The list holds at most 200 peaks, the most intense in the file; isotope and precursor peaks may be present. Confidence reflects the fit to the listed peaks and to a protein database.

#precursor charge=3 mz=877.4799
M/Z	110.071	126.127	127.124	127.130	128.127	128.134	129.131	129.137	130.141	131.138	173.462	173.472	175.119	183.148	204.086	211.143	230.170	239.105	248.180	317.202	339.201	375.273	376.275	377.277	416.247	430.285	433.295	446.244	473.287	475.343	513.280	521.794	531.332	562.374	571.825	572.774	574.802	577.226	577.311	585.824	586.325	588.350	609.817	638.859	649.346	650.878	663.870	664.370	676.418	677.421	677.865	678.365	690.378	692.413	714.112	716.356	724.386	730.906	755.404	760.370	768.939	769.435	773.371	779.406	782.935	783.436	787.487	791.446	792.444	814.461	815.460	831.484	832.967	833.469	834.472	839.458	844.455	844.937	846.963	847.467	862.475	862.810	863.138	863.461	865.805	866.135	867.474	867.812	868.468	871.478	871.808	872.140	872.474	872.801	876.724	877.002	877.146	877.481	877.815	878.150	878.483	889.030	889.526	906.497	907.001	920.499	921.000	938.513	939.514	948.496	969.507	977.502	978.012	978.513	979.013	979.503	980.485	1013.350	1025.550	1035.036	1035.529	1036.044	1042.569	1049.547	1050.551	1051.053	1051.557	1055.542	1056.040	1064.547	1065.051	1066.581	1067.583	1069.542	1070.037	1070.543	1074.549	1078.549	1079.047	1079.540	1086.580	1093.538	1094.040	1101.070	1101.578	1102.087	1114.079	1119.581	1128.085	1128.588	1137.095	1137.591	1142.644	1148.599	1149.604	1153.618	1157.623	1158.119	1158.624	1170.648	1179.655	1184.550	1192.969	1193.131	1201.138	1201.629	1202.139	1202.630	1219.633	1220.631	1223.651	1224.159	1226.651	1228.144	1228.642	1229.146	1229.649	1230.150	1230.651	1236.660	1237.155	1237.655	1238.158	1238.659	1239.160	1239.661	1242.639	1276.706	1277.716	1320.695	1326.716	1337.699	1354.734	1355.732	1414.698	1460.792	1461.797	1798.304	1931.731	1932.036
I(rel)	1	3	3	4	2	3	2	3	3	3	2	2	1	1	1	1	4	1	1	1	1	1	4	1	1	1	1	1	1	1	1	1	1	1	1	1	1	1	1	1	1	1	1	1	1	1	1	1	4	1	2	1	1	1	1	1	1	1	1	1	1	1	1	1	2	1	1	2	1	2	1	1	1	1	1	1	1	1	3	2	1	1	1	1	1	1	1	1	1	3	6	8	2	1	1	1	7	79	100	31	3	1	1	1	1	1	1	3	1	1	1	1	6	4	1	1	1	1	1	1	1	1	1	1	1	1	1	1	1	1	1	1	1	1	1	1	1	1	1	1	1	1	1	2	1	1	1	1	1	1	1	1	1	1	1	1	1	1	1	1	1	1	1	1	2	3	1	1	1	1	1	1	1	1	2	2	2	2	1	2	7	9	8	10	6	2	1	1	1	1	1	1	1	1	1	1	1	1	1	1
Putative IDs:
1. (+229.16)-SLTGSRPNQPSPLQFDNSVK(+229.16) (confidence 0.99)
Mods: a TMT 6/10/11-plex tag on the N-terminus and a TMT 6/10/11-plex tag on K20
Precursor mass error: -1.9 ppm
Intensity explained: 75%
Bonds covered: 16 of 19
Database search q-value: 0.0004
Taxon: Chaetomium thermophilum
Residues whose order the peaks leave open: S5-R6, P7-N8, P10-S11
Fragment assignments: 376.275 = y1, 475.343 = y2, 562.374 = y3, 676.418 = y4, 791.446 = y5, 938.513 = y6, 1066.581 = y7, 1179.655 = y8, 1276.706 = y9, 638.859 = y9^2, 1460.792 = y11, 730.906 = y11^2, 1050.551 = y17^2, 1101.070 = y18^2, 1157.623 = y19^2, 317.202 = b1, 430.285 = b2, 531.332 = b3, 588.350 = b4, 831.484 = b6, 416.247 = b6^2, 521.794 = b8^2, 1170.648 = b9, 585.824 = b9^2, 1354.734 = b11, 677.865 = b11^2, 782.935 = b13^2, 846.963 = b14^2, 920.499 = b15^2, 978.012 = b16^2, 1035.036 = b17^2, 1078.549 = b18^2, 1128.085 = b19^2, 1049.547 = y7-NH3, 814.461 = b6-NH3, 1025.550 = b8-NH3, 513.280 = b8-NH3^2, 1153.618 = b9-NH3, 577.311 = b9-NH3^2, 1337.699 = b11-NH3, 969.507 = b16-NH3^2, 1069.542 = b18-H2O^2, 1142.644 = a9, 871.478 = parent-H2O^3, 871.808 = parent-NH3^3, 877.481 = parent^3, 183.148 = int(PL-CO), 211.143 = int(PL), 339.201 = int(PLQ), 230.170 = whole tag, 126.127 = reporter ion, 127.124 = reporter ion, 127.130 = reporter ion, 128.127 = reporter ion, 128.134 = reporter ion, 129.131 = reporter ion, 129.137 = reporter ion, 130.141 = reporter ion, 131.138 = reporter ion, 377.277 = y1 iso1, 586.325 = b9^2 iso1, 677.421 = y4 iso1, 678.365 = b11^2 iso1, 783.436 = b13^2 iso1, 792.444 = y5 iso1, 815.460 = b6-NH3 iso1, 847.467 = b14^2 iso1, 872.140 = parent-NH3^3 iso1, 872.474 = parent-NH3^3 iso2, 872.801 = parent-NH3^3 iso3, 877.815 = parent^3 iso1, 878.150 = parent^3 iso2, 878.483 = parent^3 iso3, 921.000 = b15^2 iso1, 939.514 = y6 iso1, 978.513 = b16^2 iso1, 979.013 = b16^2 iso2, 1035.529 = b17^2 iso1, 1051.053 = y17^2 iso1, 1051.557 = y17^2 iso2, 1067.583 = y7 iso1, 1070.037 = b18-H2O^2 iso1, 1070.543 = b18-H2O^2 iso2, 1079.047 = b18^2 iso1, 1079.540 = b18^2 iso2, 1101.578 = y18^2 iso1, 1102.087 = y18^2 iso2, 1128.588 = b19^2 iso1, 1158.119 = y19^2 iso1, 1158.624 = y19^2 iso2, 1277.716 = y9 iso1, 1355.732 = b11 iso1, 1461.797 = y11 iso1

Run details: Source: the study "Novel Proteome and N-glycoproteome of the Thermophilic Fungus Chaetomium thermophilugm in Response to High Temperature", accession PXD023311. Sampled organism(s): Thermochaetoides thermophila. Experimental condition: strain: CGMCC 3.17990; material: mycelium; medium: CCM medium; time: 3 days growth; temperature: 30, 50 and 55 °C mixed in one TMT set; fraction: 2. Digestion was done with trypsin. Instrument: Q Exactive Plus; fragmentation: HCD.